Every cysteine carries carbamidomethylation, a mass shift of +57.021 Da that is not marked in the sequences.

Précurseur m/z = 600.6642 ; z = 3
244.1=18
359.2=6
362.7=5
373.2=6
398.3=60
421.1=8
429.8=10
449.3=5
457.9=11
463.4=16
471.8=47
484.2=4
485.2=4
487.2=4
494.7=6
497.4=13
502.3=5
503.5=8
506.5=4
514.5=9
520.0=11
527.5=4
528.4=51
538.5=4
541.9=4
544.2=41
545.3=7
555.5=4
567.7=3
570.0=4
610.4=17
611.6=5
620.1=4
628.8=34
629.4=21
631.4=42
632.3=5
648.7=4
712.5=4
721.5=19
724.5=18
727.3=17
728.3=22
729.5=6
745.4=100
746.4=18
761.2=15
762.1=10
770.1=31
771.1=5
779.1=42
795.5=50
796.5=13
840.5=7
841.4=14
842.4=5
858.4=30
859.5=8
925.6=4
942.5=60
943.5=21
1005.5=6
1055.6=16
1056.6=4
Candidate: RLQVINAFINSGQDPK [0.99]
Mass error: +1.0 ppm | Intensity explained: 83% | Bonds covered: 12 of 15 | Source protein: DNA-directed RNA polymerase subunit beta' (rpoC, Q5ZZS2) | Observed mass: 1798.971 Da
Interpreted peaks:
m/z 244.1: y2
m/z 359.2: y3
m/z 362.7: b6^2
m/z 373.2: y7^2
m/z 398.3: b3
m/z 429.8: y8^2
m/z 471.8: b8^2
m/z 487.2: y4
m/z 497.4: b4
m/z 503.5: y9^2
m/z 528.4: b9^2
m/z 544.2: y5
m/z 545.3: y5 M+1
m/z 610.4: b5
m/z 611.6: b5 M+1
m/z 628.8: b11^2
m/z 631.4: y6
m/z 632.3: y6 M+1
m/z 721.5: b13^2
m/z 724.5: b6
m/z 727.3: y7-H2O
m/z 728.3: y7-NH3
m/z 729.5: y7-NH3 M+1
m/z 745.4: y7
m/z 746.4: y7 M+1
m/z 770.1: b14-H2O^2
m/z 779.1: b14^2
m/z 795.5: b7
m/z 796.5: b7 M+1
m/z 841.4: y8-NH3
m/z 842.4: y8-NH3 M+1
m/z 858.4: y8
m/z 859.5: y8 M+1
m/z 942.5: b8
m/z 943.5: b8 M+1
m/z 1005.5: y9
m/z 1055.6: b9
m/z 1056.6: b9 M+1

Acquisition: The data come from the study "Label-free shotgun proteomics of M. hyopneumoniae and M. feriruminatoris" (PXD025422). The study covers Mesomycoplasma hyopneumoniae 232 and Mycoplasma feriruminatoris. Sample conditions: strain: 232; material: cells; medium: Hayflick medium without glucose with 0.5% sodium pyruvate; time: 48 h growth. For digestion, trypsin was used. Acquired on LTQ Orbitrap Velos with CID. Fragment tolerance: 0.5 m/z.